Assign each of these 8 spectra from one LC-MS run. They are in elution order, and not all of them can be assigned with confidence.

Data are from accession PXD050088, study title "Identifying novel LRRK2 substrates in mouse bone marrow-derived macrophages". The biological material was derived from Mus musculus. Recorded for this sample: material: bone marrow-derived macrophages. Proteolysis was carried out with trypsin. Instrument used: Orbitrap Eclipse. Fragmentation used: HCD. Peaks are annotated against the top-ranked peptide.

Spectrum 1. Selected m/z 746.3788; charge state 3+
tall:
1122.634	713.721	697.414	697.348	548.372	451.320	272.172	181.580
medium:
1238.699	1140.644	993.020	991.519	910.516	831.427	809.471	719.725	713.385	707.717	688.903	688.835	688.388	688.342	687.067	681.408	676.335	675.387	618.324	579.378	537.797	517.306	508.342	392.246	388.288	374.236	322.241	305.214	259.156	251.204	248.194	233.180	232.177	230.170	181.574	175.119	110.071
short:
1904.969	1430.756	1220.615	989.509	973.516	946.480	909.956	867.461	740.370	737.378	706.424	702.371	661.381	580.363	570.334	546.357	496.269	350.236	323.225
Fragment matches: y1 (451.320), y2 (580.363), y3 (681.408), y4 (809.471), y5 (910.516), y10 (1430.756), b1 (392.246), b6-H3PO4 (867.461), p-H3PO4+++ (713.721), p-H2O+++ (740.370), immonium H (110.071), intact tag (305.214)
Peptide: (tmtpro)-SPT(ph)HASPQHTQTEK(tmtpro)
Match confidence: 60%
Other contenders: (tmtpro)-S(ph)PTHASPQHTQTEK(tmtpro) (35%)
Too few site-determining ions to place the modification firmly.
Measured neutral mass: 2236.115 Da

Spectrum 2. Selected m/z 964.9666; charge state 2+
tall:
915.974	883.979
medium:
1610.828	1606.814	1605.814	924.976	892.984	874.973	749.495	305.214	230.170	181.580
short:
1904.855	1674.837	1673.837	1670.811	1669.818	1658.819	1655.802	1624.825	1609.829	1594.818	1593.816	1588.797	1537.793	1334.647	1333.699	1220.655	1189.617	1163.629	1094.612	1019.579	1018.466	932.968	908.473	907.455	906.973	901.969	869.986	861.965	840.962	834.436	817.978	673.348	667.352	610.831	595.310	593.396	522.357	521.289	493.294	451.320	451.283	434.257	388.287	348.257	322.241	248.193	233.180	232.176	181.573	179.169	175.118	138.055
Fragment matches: y1 (451.320), y2 (522.357), y3 (593.396), y4 (749.495), y7 (1094.612), b1 (434.257), b2 (521.289), y8-H3PO4 (1163.629), a2 (493.294), p-H3PO4++ (915.974), p-CH4SO++ (932.968), intact tag (305.214)
Peptide: (tmtpro)-ESM(ox)S(ph)ETDRAAK(tmtpro)
Match confidence: 95%
Other contenders: none in contention
Share of listed intensity explained: 27%
Measured neutral mass: 1927.919 Da

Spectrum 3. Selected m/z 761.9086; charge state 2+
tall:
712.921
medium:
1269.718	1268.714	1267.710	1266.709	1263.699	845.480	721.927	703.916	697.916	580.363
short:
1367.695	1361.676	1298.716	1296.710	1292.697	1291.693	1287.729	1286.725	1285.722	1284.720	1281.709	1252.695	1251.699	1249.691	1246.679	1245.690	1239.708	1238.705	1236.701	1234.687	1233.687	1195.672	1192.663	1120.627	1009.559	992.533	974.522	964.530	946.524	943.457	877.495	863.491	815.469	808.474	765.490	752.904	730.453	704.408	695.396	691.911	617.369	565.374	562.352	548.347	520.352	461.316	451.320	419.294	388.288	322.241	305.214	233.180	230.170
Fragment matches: y1 (451.320), y2 (580.363), y3 (695.396), y4 (808.474), b1 (461.316), b2 (548.347), b5 (943.457), y2-H2O (562.352), y5-H3PO4 (877.495), y6-H3PO4 (964.530), b3-H3PO4 (617.369), b4-H3PO4 (730.453), b5-H3PO4 (845.480), b6-H3PO4 (974.522), a2 (520.352), p-H3PO4++ (712.921), p-H2O++ (752.904), intact tag (305.214)
Peptide: (tmtpro)-RSS(ph)LDEK(tmtpro)
Match confidence: 95%
Other contenders: none in contention
Share of listed intensity explained: 43%
Measured neutral mass: 1521.803 Da

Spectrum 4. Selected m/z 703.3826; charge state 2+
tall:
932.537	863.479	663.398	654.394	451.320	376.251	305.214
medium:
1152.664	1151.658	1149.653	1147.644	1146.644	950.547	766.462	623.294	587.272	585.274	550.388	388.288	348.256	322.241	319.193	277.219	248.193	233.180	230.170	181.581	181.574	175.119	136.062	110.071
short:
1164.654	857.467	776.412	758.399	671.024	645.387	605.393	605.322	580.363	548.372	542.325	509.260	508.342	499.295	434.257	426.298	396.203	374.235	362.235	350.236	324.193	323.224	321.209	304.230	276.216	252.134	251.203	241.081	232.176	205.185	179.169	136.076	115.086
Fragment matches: y1 (451.320), y2 (550.388), y4 (766.462), b1 (376.251), y6-H3PO4 (932.537), b3-H3PO4 (542.325), b5-H3PO4 (758.399), b6-H3PO4 (857.467), a1 (348.256), p-H3PO4++ (654.394), intact tag (305.214)
Peptide: (tmtpro)-APS(ph)SEVK(tmtpro)
Match confidence: 98%
Other contenders: none in contention
Share of listed intensity explained: 41%
Measured neutral mass: 1404.751 Da

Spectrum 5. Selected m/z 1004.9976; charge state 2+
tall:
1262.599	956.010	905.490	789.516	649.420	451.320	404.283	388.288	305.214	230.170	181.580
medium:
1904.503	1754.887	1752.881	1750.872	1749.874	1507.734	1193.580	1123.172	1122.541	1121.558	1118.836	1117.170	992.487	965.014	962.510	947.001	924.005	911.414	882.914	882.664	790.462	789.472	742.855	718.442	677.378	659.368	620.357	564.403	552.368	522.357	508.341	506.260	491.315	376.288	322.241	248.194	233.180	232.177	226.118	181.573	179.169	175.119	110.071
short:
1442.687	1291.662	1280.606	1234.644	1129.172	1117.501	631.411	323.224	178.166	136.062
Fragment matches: y1 (451.320), y2 (552.368), y3 (649.420), b1 (404.283), b2 (491.315), b3 (620.357), b4 (677.378), b5 (790.462), b6 (905.490), b7 (962.510), b8 (1122.541), b9 (1193.580), y3-H2O (631.411), y4-H3PO4 (718.442), y5-H3PO4 (789.472), y8-H3PO4 (1121.558), y9-H3PO4 (1234.644), y10-H3PO4 (1291.662), y12-H3PO4 (1507.734), b4-H2O (659.368), b10-H3PO4 (1262.599), a1 (376.288), p-H3PO4++ (956.010), intact tag (305.214)
Peptide: (tmtpro)-VSEGLDGC(cam)AS(ph)PTK(tmtpro)
Match confidence: 99%
Other contenders: none in contention
Share of listed intensity explained: 52%
Measured neutral mass: 2007.981 Da

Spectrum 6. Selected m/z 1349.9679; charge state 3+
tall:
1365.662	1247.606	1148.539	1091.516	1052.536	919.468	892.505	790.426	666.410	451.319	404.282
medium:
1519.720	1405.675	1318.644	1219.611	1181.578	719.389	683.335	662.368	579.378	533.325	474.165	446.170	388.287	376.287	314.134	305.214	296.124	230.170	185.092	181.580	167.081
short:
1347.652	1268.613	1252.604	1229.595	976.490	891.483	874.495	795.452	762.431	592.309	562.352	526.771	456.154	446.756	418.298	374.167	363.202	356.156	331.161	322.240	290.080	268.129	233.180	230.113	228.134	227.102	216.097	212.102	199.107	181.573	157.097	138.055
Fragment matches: y1 (451.319), y2 (579.378), y3 (666.410), y4 (795.452), y5 (892.505), y5++ (446.756), y6 (1052.536), y6++ (526.771), y7 (1181.578), y8 (1268.613), y9 (1365.662), y9++ (683.335), b1 (404.282), b2 (533.325), b3 (662.368), b4 (719.389), b5 (790.426), b6 (919.468), b7 (976.490), b8 (1091.516), b9 (1148.539), b10 (1247.606), b11 (1318.644), b12 (1405.675), b13 (1519.720), y2-NH3 (562.352), y5-H2O (874.495), y9-H2O (1347.652), b10-H2O (1229.595), a1 (376.287), a5 (762.431), a10 (1219.611), internal GV (157.097), internal SP-H2O (167.081), internal SP (185.092), internal PE-CO (199.107), internal TQ-H2O (212.102), internal NT (216.097), internal PE (227.102), internal QV (228.134), internal TQ (230.113), internal EC(cam) (290.080), internal PSE-H2O (296.124), internal PSE (314.134), internal ASNT (374.167), internal PSEC(cam) (474.165), intact tag (305.214)
Peptide: (tmtpro)-VEEGAEGDGVASNTQVQASALSPT(ph)PSEC(cam)PESQK(tmtpro)
Match confidence: 40%
Other contenders: (tmtpro)-VEEGAEGDGVASNTQVQASALS(ph)PTPSEC(cam)PESQK(tmtpro) (40%); (tmtpro)-VEEGAEGDGVASNTQVQAS(ph)ALSPTPSEC(cam)PESQK(tmtpro) (10%)
Too few site-determining ions to place the modification firmly.
Measured neutral mass: 4046.882 Da

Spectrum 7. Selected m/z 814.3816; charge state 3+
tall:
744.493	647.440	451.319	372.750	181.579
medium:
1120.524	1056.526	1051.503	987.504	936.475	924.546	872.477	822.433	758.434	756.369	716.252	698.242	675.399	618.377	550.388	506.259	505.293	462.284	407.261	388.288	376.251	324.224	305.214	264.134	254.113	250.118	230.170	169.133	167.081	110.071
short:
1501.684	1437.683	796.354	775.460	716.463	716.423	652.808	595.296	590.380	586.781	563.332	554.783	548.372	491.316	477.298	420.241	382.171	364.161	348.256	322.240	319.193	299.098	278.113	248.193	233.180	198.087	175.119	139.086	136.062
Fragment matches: y1 (451.319), y2 (550.388), y3 (647.440), y3++ (324.224), y4 (744.493), y4++ (372.750), b1 (376.251), b2 (505.293), b3 (618.377), b4 (675.399), b5 (822.433), b6 (936.475), b7 (1051.503), y5-H3PO4++ (407.261), y7-H2O++ (554.783), y8-H3PO4++ (563.332), b5-CH4SO (758.434), b6-CH4SO (872.477), b7-CH4SO (987.504), b8-H3PO4 (1120.524), a1 (348.256), a2 (477.298), a3 (590.380), intact tag (305.214)
Peptide: (tmtpro)-AELGM(ox)NDS(ph)PSQS(ph)PPVK(tmtpro)
Match confidence: 95%
Other contenders: none in contention
Share of listed intensity explained: 65%
Measured neutral mass: 2440.123 Da

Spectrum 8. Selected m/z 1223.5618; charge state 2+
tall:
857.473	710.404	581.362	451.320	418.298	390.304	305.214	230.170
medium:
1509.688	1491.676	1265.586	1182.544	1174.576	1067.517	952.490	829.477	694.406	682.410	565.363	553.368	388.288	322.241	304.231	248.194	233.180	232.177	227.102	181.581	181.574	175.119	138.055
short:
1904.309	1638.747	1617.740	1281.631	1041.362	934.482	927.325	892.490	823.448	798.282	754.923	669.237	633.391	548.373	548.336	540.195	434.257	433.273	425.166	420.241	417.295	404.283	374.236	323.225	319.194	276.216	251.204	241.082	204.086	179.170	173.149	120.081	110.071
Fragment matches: y1 (451.320), y2 (565.363), y3 (694.406), y4 (823.448), y5 (952.490), y6 (1067.517), y7 (1182.544), b1 (418.298), b2 (581.362), b3 (710.404), b4 (857.473), y2-NH3 (548.336), y5-H2O (934.482), y8-H3PO4 (1265.586), y10-H3PO4 (1491.676), y11-H3PO4 (1638.747), b8-H3PO4 (1281.631), a1 (390.304), a2 (553.368), a3 (682.410), a4 (829.477), p-H3PO4++ (1174.576), internal PE (227.102), immonium F (120.081), intact tag (305.214)
Peptide: (tmtpro)-IYEFPET(ph)DDEEENK(tmtpro)
Match confidence: 99%
Other contenders: none in contention
Share of listed intensity explained: 68%
Measured neutral mass: 2445.109 Da